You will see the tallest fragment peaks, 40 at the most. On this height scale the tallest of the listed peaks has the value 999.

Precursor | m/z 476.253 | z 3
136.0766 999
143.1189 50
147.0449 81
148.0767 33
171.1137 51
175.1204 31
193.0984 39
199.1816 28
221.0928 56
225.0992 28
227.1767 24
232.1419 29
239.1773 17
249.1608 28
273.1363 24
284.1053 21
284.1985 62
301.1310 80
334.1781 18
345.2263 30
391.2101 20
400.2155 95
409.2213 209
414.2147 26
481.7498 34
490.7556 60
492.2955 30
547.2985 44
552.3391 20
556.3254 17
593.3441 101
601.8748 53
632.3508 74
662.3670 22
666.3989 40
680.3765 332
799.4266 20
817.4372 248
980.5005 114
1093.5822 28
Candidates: {"YGLLYHSTFIGR": "99%"}
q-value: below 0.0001; Protein: Nucleolar protein 56 (LOC113494788, A0A7E5VL44); Residues: 350-361; Protein's organism: Trichoplusia ni; Residues whose order the peaks leave open: none
Explained peaks:
- immonium Y, 136.0766
- int GL-CO, 143.1189
- int GL, 171.1137
- y1, 175.1204
- a2, 193.0984
- int LL-CO, 199.1816
- b2, 221.0928
- int HS, 225.0992
- int LL, 227.1767
- y2, 232.1419
- int YH-CO, 273.1363
- int GLL, 284.1985
- int YH, 301.1310
- b3, 334.1781
- y3, 345.2263
- y7-H2O++, 400.2155
- y7++, 409.2213
- int LYH, 414.2147
- y8-H2O++, 481.7498
- y8++, 490.7556
- y4, 492.2955
- y9++, 547.2985
- y5, 593.3441
- y11++, 632.3508
- y6-H2O, 662.3670
- y6, 680.3765
- y7-H2O, 799.4266
- y7, 817.4372
- y8, 980.5005
- y9, 1093.5822

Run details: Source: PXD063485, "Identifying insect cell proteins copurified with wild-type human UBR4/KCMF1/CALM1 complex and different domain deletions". The sample under study is from Trichoplusia ni. Sample details: strain: High Five cells; material: purified recombinant human UBR4/KCMF1/CALM1 complex with copurified insect proteins; extract: HisTrap affinity and size-exclusion purification. Digest: trypsin. Mass spectrometer Orbitrap Exploris 480, fragmentation HCD.